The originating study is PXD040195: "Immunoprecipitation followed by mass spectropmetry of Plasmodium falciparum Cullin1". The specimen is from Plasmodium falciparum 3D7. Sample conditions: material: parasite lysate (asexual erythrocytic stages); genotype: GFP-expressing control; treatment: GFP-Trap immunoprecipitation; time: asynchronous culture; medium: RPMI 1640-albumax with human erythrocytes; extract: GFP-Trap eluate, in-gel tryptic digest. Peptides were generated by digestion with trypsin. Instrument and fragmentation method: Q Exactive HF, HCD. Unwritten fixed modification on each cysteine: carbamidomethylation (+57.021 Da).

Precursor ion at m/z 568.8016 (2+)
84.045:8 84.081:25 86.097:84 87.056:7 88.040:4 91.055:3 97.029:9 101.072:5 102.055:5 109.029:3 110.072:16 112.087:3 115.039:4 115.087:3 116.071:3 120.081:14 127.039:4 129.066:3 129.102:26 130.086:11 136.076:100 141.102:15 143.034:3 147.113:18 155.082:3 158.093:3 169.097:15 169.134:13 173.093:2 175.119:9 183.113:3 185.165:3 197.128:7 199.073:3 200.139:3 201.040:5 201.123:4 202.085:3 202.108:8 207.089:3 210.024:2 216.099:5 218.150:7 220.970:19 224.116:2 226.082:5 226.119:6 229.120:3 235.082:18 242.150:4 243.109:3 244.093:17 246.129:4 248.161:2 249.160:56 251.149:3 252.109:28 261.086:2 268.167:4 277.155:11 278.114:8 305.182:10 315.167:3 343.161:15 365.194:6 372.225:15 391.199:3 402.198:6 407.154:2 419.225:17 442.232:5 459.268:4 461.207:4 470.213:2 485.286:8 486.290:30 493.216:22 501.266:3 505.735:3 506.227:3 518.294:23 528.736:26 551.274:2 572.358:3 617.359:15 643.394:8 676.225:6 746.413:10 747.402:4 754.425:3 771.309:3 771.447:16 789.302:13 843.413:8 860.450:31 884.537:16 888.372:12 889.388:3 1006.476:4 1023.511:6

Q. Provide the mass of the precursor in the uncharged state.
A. Subtract 1.00728 from the m/z and multiply the result by 2: 1135.589 Da.

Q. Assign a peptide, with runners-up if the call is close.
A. LYNEVVNSAK
ID confidence: confident, 99%
Lower-ranked matches: -

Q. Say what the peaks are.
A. [(84.05, "imm. E-H2O"), (84.08, "imm. K-NH3"), (86.10, "imm. L/I"), (87.06, "imm. N"), (102.06, "imm. E"), (129.10, "y1-H2O"), (130.09, "y1-NH3"), (136.08, "imm. Y"), (147.11, "y1"), (200.14, "y2-H2O"), (201.12, "y2-NH3"), (216.10, "internal-NE-CO"), (218.15, "y2"), (226.08, "internal-NE-H2O"), (229.12, "internal-EV"), (244.09, "internal-NE"), (249.16, "a2"), (277.16, "b2"), (278.11, "internal-YN"), (305.18, "y3"), (343.16, "internal-NEV"), (365.19, "y7-NH3 2+"), (391.20, "b3"), (402.20, "y4-NH3"), (407.15, "internal-YNE"), (419.23, "y4"), (442.23, "internal-NEVV"), (501.27, "y5-NH3"), (506.23, "internal-YNEV"), (518.29, "y5"), (617.36, "y6"), (860.45, "y8"), (1006.48, "y9-NH3"), (1023.51, "y9")]

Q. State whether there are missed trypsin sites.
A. Missed cleavages: none.

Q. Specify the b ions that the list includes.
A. b2 and b3.

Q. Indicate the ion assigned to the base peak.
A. m/z 136.076 is imm. Y: the immonium ion of tyrosine.